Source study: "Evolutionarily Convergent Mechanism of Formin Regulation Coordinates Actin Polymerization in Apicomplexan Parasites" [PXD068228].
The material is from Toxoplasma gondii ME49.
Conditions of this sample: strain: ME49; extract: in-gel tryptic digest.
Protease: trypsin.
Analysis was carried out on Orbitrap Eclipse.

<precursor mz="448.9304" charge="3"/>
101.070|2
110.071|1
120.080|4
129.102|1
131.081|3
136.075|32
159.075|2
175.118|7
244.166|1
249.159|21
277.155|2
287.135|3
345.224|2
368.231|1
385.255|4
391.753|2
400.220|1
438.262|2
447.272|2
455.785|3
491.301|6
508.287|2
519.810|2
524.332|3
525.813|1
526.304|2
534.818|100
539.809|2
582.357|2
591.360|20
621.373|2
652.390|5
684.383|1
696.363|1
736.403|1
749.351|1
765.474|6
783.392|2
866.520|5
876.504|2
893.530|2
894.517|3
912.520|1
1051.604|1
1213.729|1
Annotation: 101.070: imm Q, 131.081: internal SA-CO, 136.075: imm Y, 159.075: internal SA, 175.118: y1, 249.159: a2, 277.155: b2, 287.135: internal SAQ, 368.231: y3-NH3, 385.255: y3, 391.753: y6++, 400.220: internal ISAQ, 447.272: y7-NH3++, 455.785: y7++, 491.301: y8++, 524.332: y4-NH3, 525.813: y9-H2O++, 526.304: y9-NH3++, 534.818: y9++, 582.357: y10-H2O++, 591.360: y10++, 652.390: y5-NH3, 765.474: y6-NH3, 893.530: y7-NH3, 1051.604: y9-NH3
Peptide candidates:
1. YISAQLQRPIR (prob. 99%)
PTMs: none | Elemental formula: C60H101N19O16 | Calculated mass: 1343.7674 Da | Backbone bonds with an ion: 7 of 10 | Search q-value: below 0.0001 | Protein: Activating signal cointegrator 1 complex subunit 3 family 1 ASCC3L1, putative (TGME49_223390, S8G5E6) | Location: 1532-1542 | Taxon: Toxoplasma gondii | Precursor neutral mass: 1343.769 Da | Residues whose order the peaks leave open: L6-R8, P9-I10